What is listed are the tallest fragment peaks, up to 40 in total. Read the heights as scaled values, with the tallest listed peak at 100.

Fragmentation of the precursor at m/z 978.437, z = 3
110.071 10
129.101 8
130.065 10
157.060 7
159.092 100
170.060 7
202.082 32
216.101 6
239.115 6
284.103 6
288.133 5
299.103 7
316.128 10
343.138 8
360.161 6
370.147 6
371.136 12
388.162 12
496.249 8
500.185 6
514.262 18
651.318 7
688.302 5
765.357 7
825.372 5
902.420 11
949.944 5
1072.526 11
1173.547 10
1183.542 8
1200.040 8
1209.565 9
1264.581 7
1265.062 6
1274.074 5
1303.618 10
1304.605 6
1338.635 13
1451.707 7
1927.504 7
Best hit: SNWEAGNT[Formyl]FTC[Carbamidomethyl]SVLHEGLHNHHTEK
Confidence in the match: 0.25
Close rivals: SNWEAGNTFTC[Carbamidomethyl]S[Formyl]VLHEGLHNHHTEK - 0.05; none of these - 0.70
Observed mass: 2932.289 Da
Fragment assignments for the leading candidate:
110.07 → imm H
129.10 → y1-H2O
159.09 → imm W
202.08 → b2
239.12 → int HT
288.13 → int WE-CO
316.13 → int WE
360.16 → a3
370.15 → b3-H2O
371.14 → b3-NH3
388.16 → b3
496.25 → y4-H2O
500.19 → b4-NH3
514.26 → y4
651.32 → y5
765.36 → y6
902.42 → y7
949.94 → y16++
1072.53 → y9
1173.55 → y20++
1183.54 → y10-H2O
1200.04 → y21-H2O++
1264.58 → y22-H2O++
1265.06 → y22-NH3++
1338.64 → y11
1451.71 → y12

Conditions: The sample under study is from Homo sapiens. The proteins underwent trypsin digestion. Spectra from Q Exactive, fragmentation method HCD.